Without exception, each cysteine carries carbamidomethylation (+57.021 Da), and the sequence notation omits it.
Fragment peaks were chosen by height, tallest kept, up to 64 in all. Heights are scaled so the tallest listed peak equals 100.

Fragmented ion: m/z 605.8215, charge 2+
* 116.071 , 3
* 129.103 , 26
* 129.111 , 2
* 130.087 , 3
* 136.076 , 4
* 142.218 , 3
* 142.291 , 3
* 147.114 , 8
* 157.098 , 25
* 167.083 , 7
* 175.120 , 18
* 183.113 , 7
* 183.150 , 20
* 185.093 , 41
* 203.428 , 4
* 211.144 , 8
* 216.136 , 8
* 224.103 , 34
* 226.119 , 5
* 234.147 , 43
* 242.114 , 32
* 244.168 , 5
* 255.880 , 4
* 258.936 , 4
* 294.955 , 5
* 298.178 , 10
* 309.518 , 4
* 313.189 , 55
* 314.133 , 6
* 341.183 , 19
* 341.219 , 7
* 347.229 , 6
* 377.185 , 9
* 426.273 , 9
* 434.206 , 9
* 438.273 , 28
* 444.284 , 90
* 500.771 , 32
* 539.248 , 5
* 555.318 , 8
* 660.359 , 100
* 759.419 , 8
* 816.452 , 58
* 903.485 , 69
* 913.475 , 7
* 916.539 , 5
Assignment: [Gln->pyro-Glu]-QVPSGVSEPISK [0.99]
Modified residues: cyclisation to pyroglutamate on the N-terminus | Precursor mass error: +3.6 ppm | Intensity explained: 80% | Backbone bonds with an ion: 9 of 11 | Protein: Synaptotagmin-16 (SYT16, Q17RD7) | Species: Homo sapiens | Residues whose order the peaks leave open: Q1-V2, S7-E8
Peak assignments: y1-H2O 129.103; y1-NH3 130.087; y1 147.114; GV internal 157.098; PS-H2O internal 167.083; a2 183.113; PI-CO internal 183.150; PS internal 185.093; PI internal 211.144; y2-H2O 216.136; PSG-H2O internal 224.103; y2 234.147; PSG internal 242.114; PIS internal 298.178; SEP internal 314.133; VPSG internal 341.183; y3 347.229; b4-H2O 377.185; y4-H2O 426.273; b5-H2O 434.206; y4 444.284; y10^2 500.771; y5-H2O 555.318; y6 660.359; y7 759.419; y8 816.452; y9 903.485

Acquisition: Organism(s): Homo sapiens. Fragmentation method: HCD.